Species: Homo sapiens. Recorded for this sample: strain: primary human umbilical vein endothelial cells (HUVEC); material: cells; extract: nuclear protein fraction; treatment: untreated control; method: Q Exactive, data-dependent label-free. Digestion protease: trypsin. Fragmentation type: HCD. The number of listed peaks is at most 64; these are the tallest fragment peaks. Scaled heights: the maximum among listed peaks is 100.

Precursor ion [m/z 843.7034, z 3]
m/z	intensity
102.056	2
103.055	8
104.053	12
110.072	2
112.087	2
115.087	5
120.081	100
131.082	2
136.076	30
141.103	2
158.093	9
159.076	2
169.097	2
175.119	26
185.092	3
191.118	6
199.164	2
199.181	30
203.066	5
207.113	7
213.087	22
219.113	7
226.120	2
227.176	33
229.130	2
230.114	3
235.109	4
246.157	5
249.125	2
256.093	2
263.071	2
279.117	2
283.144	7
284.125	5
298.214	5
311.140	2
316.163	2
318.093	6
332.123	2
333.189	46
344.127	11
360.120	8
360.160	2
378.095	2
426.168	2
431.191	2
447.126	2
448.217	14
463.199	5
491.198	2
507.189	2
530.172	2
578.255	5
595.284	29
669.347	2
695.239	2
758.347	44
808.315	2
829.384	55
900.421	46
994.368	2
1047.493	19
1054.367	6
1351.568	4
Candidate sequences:
1. LLAPDM[+15.9949]FTESDDMFAAYFDSAR (favoured, 75%)
2. LLAPDMFTESDDM[+15.9949]FAAYFDSAR (outside chance, 25%)
These differ only in where the modification sits.
Ions assigned, assuming the first:
  175.119 y1+
  246.157 y2+
  333.189 y3+
  448.217 y4+
  595.284 y5+
  758.347 y6+
  829.384 y7+
  900.421 y8+
  1047.493 y9+
  227.176 b2+
  298.214 b3+
  1351.568 b12+
  158.093 y1-NH3+
  229.130 y2-NH3+
  316.163 y3-NH3+
  431.191 y4-NH3+
  578.255 y5-NH3+
  199.181 a2+
  131.082 int. SA-CO
  141.103 int. AP-CO
  159.076 int. SA
  169.097 int. AP
  185.092 int. PD-CO
  191.118 int. FA-CO
  203.066 int. SD
  207.113 int. AY-CO
  213.087 int. PD
  219.113 int. FA
  235.109 int. AY
  249.125 int. FT
  263.071 int. DM[+15.9949]
  279.117 int. MF
  283.144 int. YF-CO
  284.125 int. APD
  311.140 int. YF
  318.093 int. SDD
  360.120 int. PDM[+15.9949]
  426.168 int. YFD
  507.189 int. PDM[+15.9949]F
  102.056 Imm-E
  104.053 Imm-M
  112.087 Imm-R-NH3
  120.081 Imm-F
  136.076 Imm-Y